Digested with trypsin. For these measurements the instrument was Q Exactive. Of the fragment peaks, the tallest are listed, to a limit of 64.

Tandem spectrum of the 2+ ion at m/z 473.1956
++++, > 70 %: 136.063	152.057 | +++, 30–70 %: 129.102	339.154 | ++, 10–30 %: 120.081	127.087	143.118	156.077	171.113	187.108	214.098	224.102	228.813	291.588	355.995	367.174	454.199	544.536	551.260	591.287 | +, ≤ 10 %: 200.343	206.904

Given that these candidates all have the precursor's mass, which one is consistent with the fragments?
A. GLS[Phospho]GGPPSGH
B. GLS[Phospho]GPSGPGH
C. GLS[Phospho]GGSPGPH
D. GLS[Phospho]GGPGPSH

B: GLS[Phospho]GPSGPGH.

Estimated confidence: confident, 99%
Peak assignments:
a2+	143.118
y1+	156.077
b2+	171.113
y8-H3PO4++	339.154
y4+	367.174
y5+	454.199
y6+	551.260